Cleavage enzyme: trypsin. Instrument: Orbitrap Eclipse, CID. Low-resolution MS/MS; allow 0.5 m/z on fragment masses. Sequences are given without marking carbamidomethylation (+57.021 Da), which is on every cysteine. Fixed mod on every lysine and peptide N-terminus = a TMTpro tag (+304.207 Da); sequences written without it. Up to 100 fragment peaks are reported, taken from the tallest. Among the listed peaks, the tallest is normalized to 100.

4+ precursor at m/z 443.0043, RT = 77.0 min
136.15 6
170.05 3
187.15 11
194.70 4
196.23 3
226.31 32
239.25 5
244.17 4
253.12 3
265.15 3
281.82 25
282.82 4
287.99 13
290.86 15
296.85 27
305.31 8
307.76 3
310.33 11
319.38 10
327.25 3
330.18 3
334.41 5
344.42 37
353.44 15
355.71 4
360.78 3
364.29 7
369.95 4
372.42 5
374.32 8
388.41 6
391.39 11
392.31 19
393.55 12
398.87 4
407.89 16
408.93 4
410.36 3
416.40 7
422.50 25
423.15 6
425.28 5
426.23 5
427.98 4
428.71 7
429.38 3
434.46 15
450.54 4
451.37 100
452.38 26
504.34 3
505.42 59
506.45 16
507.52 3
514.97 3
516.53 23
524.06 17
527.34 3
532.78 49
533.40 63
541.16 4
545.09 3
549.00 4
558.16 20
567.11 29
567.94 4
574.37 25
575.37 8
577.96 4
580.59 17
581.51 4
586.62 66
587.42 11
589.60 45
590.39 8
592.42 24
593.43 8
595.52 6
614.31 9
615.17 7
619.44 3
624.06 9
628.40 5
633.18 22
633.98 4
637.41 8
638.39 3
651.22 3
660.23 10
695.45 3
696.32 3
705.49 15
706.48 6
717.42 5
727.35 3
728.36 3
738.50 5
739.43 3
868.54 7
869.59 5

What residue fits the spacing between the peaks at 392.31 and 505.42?
Between the peaks lies a gap of 113.11, matching leucine or isoleucine (L/I), for which the residue mass is 113.08.

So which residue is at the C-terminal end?
Lysine, written K.

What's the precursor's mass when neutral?
The neutral mass is 1767.988 Da, from (m/z − 1.00728) × 4.

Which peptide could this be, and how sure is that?
1. SISLYYTGEK, very strong, 99%

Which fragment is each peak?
{"Y immonium": 136.15, "y(1)^2+": 226.31, "y(2)^2+": 290.86, "y(3)^2+": 319.38, "b(4)^2+": 353.44, "a(1)": 364.29, "b(1)": 392.31, "y(1)": 451.37, "y(1) 13C": 452.38, "b(2)": 505.42, "b(2) 13C": 506.45, "b(6)^2+": 516.53, "y(6)^2+": 532.78, "b(7)^2+": 567.11, "b(3)-18": 574.37, "b(3)-18 13C": 575.37, "y(7)-18^2+ or y(2)": 580.59, "b(8)-18^2+": 586.62, "y(7)^2+": 589.60, "b(3)": 592.42, "b(3) 13C": 593.43, "y(3)-18": 619.44, "y(8)-18^2+": 624.06, "y(8)^2+": 633.18, "y(3)": 637.41, "y(3) 13C": 638.39, "b(9)^2+": 660.23, "b(4)": 705.49, "b(4) 13C": 706.48, "y(4)": 738.50, "y(4) 13C": 739.43, "b(5)": 868.54, "b(5) 13C": 869.59}

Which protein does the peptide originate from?
Nucleolin (NCL, P19338), residues 458 to 467.

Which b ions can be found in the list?
b1, b2, b3, b4, b5, b6, b7 and b9.

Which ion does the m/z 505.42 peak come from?
The ion observed at m/z 505.42 is b(2). It represents the first 2 residues (SI), charge 1+.